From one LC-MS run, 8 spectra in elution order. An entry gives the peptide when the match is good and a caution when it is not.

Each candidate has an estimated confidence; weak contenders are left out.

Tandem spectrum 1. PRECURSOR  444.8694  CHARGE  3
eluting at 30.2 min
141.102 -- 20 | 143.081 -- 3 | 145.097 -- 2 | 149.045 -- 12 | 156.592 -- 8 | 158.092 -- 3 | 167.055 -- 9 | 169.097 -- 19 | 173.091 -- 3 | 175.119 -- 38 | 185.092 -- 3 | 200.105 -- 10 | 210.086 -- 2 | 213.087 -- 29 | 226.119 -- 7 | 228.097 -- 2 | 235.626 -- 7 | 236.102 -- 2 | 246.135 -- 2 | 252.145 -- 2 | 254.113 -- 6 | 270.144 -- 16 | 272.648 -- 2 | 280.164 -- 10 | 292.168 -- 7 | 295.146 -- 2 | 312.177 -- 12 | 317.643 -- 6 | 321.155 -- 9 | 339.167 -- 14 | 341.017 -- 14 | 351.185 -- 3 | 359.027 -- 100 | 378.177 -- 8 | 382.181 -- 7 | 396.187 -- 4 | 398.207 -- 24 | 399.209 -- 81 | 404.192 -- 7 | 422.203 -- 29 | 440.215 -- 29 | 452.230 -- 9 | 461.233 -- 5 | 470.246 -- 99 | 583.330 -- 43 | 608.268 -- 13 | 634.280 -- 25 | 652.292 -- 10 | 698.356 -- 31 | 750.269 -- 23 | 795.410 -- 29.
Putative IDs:
  PATS(+79.97)TPDLASHR [0.55]
  PATST(+79.97)PDLASHR [0.35]
  PAT(+79.97)STPDLASHR [0.05]
The fragments leave the site open.
Source protein: Tyrosine-protein phosphatase non-receptor type 14 (PTPN14, Q15678)
Organism: Homo sapiens
Peak labels, taking the likeliest candidate:
141.102 → a2
145.097 → int AT-CO
156.592 → y2++
158.092 → y1-NH3
169.097 → b2
173.091 → int AT
175.119 → y1
185.092 → int PD-CO
200.105 → y3++
213.087 → int PD
235.626 → y4++
270.144 → b3
292.168 → y5++
312.177 → y2
339.167 → b4-H3PO4
382.181 → y3-NH3
398.207 → y7++
399.209 → y3
440.215 → b5-H3PO4
452.230 → y4-H2O
470.246 → y4
583.330 → y5
652.292 → b7-H3PO4
698.356 → y6
750.269 → b7
795.410 → y7

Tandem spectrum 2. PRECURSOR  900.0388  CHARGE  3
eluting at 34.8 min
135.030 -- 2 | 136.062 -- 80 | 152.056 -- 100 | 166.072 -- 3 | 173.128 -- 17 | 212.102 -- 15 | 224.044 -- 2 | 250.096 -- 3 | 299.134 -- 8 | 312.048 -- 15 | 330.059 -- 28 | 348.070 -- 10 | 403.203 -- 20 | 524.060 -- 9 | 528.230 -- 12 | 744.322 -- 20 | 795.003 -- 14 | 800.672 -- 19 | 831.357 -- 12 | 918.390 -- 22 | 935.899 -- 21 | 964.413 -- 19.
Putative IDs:
  SIPNSSSGPYGS(+79.97)QDSVHSSPEDGGGGR [0.45]
  SIPNSSSGPYGSQDS(+79.97)VHSSPEDGGGGR [0.40]
The fragments leave the site open.
Source protein: E3 ubiquitin-protein ligase ZNRF2 (ZNRF2, Q8NHG8)
Organism: Homo sapiens
Peak labels, taking the likeliest candidate:
173.128 → a2
299.134 → int PNS
403.203 → y5
528.230 → y11++
744.322 → y8
831.357 → y9
918.390 → y10
935.899 → y19-H3PO4++
964.413 → y20-H3PO4++

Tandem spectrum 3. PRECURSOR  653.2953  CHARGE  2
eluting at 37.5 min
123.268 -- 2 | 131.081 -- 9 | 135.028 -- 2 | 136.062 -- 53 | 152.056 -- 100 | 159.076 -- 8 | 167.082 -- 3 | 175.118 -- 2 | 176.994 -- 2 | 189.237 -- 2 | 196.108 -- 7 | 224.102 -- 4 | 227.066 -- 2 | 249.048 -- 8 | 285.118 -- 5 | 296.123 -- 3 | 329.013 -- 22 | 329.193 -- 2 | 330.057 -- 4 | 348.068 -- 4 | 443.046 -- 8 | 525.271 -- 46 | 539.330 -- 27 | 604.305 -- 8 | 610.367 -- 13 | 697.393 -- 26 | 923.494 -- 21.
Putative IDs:
  SAGS(+79.97)PESAPLGPR [0.99]
Molecular formula: C51H85N16O22P
Calculated mass: 1304.5762 Da
Mass error: -0.1 ppm
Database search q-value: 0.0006
Source protein: Telomerase-binding protein EST1A (SMG6, Q86US8)
Organism: Homo sapiens
Peptide ends: one end was not made by the enzyme
Peak labels:
131.081 → a2
159.076 → b2
175.118 → y1
285.118 → b4-H3PO4
329.193 → y3
525.271 → y11-H3PO4++
539.330 → y5
604.305 → precursor-H3PO4++
610.367 → y6
697.393 → y7
923.494 → y9

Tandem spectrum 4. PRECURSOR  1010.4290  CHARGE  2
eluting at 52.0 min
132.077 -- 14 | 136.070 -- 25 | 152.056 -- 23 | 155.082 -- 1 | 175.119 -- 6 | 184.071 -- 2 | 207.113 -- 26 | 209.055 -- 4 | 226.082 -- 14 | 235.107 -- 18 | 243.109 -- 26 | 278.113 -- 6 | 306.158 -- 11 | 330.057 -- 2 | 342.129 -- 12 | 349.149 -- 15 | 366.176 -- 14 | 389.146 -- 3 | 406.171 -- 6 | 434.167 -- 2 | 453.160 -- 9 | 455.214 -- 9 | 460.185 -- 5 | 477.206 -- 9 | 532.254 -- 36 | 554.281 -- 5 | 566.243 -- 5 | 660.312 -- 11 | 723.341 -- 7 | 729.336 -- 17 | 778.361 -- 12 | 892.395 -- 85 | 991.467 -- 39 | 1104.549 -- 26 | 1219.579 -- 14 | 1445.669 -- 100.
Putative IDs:
  AYNQPEDLVYS(+79.97)QPEMR [0.95]
Molecular formula: C84H127N22O32PS
Calculated mass: 2018.8445 Da
Mass error: -0.5 ppm
Source protein: Tyrosine-protein phosphatase non-receptor type 14 (PTPN14, Q15678)
Organism: Homo sapiens
Peptide ends: one end was not made by the enzyme
Peak labels:
175.119 → y1
207.113 → a2
235.107 → b2
243.109 → int NQ
278.113 → int YN
306.158 → y2
342.129 → int PED
349.149 → b3
406.171 → int YNQ
455.214 → int PEDL
460.185 → b4-NH3
477.206 → b4
532.254 → y4
554.281 → int PEDLV
660.312 → y5
723.341 → y12-H3PO4++
729.336 → y6-H3PO4
892.395 → y7-H3PO4
991.467 → y8-H3PO4
1104.549 → y9-H3PO4
1219.579 → y10-H3PO4
1445.669 → y12-H3PO4

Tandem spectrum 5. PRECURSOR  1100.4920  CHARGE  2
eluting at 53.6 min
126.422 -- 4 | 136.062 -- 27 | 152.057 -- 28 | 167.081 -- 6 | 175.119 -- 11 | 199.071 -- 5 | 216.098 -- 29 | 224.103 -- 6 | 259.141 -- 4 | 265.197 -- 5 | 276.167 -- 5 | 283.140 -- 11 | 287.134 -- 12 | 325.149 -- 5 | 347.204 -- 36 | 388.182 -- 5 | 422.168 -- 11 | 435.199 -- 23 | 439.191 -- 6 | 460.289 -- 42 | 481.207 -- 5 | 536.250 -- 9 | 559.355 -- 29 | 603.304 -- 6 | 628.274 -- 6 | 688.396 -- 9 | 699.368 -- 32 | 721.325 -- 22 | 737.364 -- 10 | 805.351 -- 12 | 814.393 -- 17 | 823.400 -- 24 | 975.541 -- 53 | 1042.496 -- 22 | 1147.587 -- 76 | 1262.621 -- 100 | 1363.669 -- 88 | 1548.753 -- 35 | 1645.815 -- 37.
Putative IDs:
  SQATS(+79.97)PGQTN(+0.98)GDSSLEVLATR [0.90]
Molecular formula: C85H143N26O40P
Calculated mass: 2198.9693 Da
Mass error: +0.1 ppm
Source protein: PDZ and LIM domain protein 2 (PDLIM2, Q96JY6)
Organism: Homo sapiens
Peak labels:
175.119 → y1
199.071 → b2-NH3
216.098 → b2
259.141 → a3
276.167 → y2
283.140 → int PGQ
287.134 → b3
347.204 → y3
388.182 → b4
460.289 → y4
559.355 → y5
688.396 → y6
737.364 → y14-H2O++
814.393 → y16-H2O++
823.400 → y16++
975.541 → y9
1147.587 → y11
1262.621 → y12
1363.669 → y13
1548.753 → y15
1645.815 → y16

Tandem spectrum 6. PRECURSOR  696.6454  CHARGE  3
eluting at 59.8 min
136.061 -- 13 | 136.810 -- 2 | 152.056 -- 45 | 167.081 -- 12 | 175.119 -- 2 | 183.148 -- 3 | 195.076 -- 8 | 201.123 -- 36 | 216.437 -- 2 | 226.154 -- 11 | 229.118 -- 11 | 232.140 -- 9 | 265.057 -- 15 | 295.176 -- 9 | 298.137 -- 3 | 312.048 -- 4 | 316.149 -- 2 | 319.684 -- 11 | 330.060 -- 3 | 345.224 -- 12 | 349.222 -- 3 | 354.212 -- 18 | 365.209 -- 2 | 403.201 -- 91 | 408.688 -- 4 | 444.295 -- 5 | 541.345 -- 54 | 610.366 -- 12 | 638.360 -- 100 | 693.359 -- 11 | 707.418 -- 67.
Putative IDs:
  DLSTS(+79.97)PKPS(+79.97)PIPS(+79.97)PVLGR [0.60]
  DLST(+79.97)SPKPS(+79.97)PIPS(+79.97)PVLGR [0.15]
  DLST(+79.97)S(+79.97)PKPSPIPS(+79.97)PVLGR [0.10]
The fragments leave the site open.
Source protein: EH domain-binding protein 1 (EHBP1, Q8NDI1)
Organism: Homo sapiens
Peak labels, taking the likeliest candidate:
175.119 → y1
201.123 → a2
226.154 → int PK
229.118 → b2
232.140 → y2
265.057 → int S(+79.97)P
298.137 → b3-H2O
316.149 → b3
345.224 → y3
354.212 → y7-H3PO4++
403.201 → y7++
444.295 → y4
541.345 → y5
610.366 → y6-H3PO4
707.418 → y7-H3PO4

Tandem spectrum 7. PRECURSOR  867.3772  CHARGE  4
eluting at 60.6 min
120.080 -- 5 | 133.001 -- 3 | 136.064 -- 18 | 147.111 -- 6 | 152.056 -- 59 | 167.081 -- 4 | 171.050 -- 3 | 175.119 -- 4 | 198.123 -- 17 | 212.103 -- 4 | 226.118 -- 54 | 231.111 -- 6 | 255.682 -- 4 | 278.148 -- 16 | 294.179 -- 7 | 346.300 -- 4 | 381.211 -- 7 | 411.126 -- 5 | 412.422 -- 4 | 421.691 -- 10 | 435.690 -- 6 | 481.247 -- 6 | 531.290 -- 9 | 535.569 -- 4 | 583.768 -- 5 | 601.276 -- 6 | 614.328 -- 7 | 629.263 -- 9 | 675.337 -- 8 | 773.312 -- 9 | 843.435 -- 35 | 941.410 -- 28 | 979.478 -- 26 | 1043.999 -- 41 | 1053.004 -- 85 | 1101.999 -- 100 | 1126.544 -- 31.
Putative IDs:
  TQT(+79.97)PPVS(+79.97)PAPQPTEERLPSS(+79.97)PVYEDAASFK [0.35]
  T(+79.97)QTPPVS(+79.97)PAPQPTEERLPSS(+79.97)PVYEDAASFK [0.30]
  TQT(+79.97)PPVS(+79.97)PAPQPTEERLPS(+79.97)SPVYEDAASFK [0.10]
  T(+79.97)QTPPVS(+79.97)PAPQPTEERLPS(+79.97)SPVYEDAASFK [0.05]
The fragments leave the site open.
Peak labels, taking the likeliest candidate:
120.080 → immonium F
147.111 → y1
198.123 → int PQ-CO
212.103 → b2-H2O
226.118 → int PQ
294.179 → y2
381.211 → y3
411.126 → b3
629.263 → int PPVS(+79.97)PA
773.312 → b7-H3PO4
941.410 → b9-H3PO4
1053.004 → y19-H3PO4++
1101.999 → y19++
1126.544 → y10

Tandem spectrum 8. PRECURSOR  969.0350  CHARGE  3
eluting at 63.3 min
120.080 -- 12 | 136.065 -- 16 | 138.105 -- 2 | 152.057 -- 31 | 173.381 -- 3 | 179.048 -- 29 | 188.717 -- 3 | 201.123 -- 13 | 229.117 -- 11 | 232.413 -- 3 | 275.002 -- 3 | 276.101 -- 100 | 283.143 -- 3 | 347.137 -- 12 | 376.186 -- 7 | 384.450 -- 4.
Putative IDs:
  DIFYYEDDSEGEDIEKES(+79.97)EGQAPC(+57.02) [0.25]
  DIFYYEDDS(+79.97)EGEDIEKESEGQAPC(+57.02) [0.20]
  DIFYY(+79.97)EDDSEGEDIEKESEGQAPC(+57.02) [0.10]
  DIFY(+79.97)YEDDSEGEDIEKESEGQAPC(+57.02) [0.10]
The fragments leave the site open.
Peak labels, taking the likeliest candidate:
120.080 → immonium F
179.048 → y1
201.123 → a2
229.117 → b2
276.101 → y2
347.137 → y3
376.186 → b3

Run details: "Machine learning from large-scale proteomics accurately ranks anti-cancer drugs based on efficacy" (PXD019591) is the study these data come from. The sample derives from Homo sapiens. Recorded for this sample: material: cancer cell line. Proteins were proteolysed with trypsin. Mass spectrometer used: Q Exactive Plus.